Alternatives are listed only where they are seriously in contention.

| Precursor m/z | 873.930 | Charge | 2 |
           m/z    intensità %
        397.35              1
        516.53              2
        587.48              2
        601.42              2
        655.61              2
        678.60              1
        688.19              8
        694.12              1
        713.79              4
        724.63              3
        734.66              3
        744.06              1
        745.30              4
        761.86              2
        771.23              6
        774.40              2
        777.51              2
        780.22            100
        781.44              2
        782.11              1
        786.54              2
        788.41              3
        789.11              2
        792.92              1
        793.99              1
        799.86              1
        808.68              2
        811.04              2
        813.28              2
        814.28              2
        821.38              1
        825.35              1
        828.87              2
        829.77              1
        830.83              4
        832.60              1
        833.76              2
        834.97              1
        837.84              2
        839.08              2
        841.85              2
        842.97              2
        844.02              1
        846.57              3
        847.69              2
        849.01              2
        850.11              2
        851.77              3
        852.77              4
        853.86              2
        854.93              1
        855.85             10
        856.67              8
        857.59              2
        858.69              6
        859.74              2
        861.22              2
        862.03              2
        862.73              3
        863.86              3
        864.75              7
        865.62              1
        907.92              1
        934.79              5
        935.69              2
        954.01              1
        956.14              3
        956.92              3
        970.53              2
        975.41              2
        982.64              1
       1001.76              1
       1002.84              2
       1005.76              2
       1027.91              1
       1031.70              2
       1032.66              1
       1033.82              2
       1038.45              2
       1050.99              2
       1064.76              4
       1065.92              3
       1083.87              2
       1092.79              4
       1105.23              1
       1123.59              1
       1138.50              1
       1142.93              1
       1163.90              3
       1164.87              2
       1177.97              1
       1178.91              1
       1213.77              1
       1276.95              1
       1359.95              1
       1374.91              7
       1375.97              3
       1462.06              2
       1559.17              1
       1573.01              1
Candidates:
1) STPSPDEVAEFAEVLR - 99%
Mods: none
Backbone bonds with an ion: 7 of 15
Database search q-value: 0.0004
Neutral mass: 1745.845 Da
Annotated peaks:
ion	m/z
y5	587.48
y12++	688.19
y6	734.66
y14++	780.22
y15++	830.83
y7-NH3	846.57
y7-NH3 13C	847.69
y8	934.79
y8 13C	935.69
y9	1033.82
y12	1374.91
y12 13C	1375.97

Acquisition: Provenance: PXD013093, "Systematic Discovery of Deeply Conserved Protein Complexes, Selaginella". The sample under study is from Selaginella moellendorffii. Recorded for this sample: run type: fraction series; material: green tissue; extract: native protein extract, size exclusion chromatography; fraction: SEC fraction 06. The protein sample was treated with trypsin for digestion. Note that the instrument was Orbitrap Fusion Lumos. Fragment tolerance: 0.5 m/z.